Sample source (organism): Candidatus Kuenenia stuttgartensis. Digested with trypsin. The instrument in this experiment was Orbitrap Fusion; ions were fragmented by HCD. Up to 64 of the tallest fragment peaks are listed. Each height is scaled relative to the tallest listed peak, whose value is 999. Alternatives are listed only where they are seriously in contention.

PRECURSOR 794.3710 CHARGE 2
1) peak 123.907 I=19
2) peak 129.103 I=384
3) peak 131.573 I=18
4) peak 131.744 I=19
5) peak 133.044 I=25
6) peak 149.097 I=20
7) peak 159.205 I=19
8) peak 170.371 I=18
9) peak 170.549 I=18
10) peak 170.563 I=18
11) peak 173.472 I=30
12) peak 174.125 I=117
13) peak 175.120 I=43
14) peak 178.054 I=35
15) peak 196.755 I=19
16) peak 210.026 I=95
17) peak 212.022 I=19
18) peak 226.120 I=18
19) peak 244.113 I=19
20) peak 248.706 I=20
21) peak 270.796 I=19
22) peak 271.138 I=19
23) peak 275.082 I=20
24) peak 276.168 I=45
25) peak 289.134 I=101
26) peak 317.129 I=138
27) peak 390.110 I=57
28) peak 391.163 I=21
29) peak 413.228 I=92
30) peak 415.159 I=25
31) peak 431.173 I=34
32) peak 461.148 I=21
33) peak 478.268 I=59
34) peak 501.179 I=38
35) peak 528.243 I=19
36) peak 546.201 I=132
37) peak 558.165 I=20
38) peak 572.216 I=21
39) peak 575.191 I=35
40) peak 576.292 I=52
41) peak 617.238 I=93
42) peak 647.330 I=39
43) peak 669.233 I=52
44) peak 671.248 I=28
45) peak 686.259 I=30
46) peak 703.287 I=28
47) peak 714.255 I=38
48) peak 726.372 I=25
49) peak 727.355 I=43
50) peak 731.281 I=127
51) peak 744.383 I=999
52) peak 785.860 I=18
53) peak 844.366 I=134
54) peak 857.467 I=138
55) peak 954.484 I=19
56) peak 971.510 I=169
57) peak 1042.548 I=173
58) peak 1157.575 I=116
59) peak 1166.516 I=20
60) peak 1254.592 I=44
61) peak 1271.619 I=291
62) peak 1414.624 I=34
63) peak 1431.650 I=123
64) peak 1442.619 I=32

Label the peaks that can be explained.
m/z 129.103: a1+
m/z 133.044: Imm-C(cam)
m/z 175.120: y1+
m/z 275.082: internal-C[Carbamidomethyl]N
m/z 276.168: y2+
m/z 289.134: a2+
m/z 317.129: b2+
m/z 390.110: internal-C[Carbamidomethyl]ND
m/z 413.228: y3+
m/z 415.159: internal-NDAN
m/z 431.173: b3+
m/z 461.148: internal-C[Carbamidomethyl]NDA
m/z 546.201: b4+
m/z 576.292: y4+
m/z 617.238: b5+
m/z 647.330: y5+
m/z 703.287: a6+
m/z 714.255: b6-NH3+
m/z 726.372: y6-H2O+
m/z 727.355: y6-NH3+
m/z 731.281: b6+
m/z 744.383: y6+
m/z 785.860: p-NH3++
m/z 844.366: b7+
m/z 857.467: y7+
m/z 954.484: y8-NH3+
m/z 971.510: y8+
m/z 1042.548: y9+
m/z 1157.575: y10+
m/z 1254.592: y11-NH3+
m/z 1271.619: y11+
m/z 1414.624: y12-NH3+
m/z 1431.650: y12+

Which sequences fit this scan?
[Carbamidomethyl]-VC[Carbamidomethyl]NDANIPAYHTR
Match confidence: fairly high

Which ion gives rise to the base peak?
m/z 744.383 represents y6+, namely the last 6 residues (PAYHTR), charge 1+.

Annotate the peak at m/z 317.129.
m/z: 317.129 | Ion: b2+ | Description: the first 2 residues (VC), charge 1+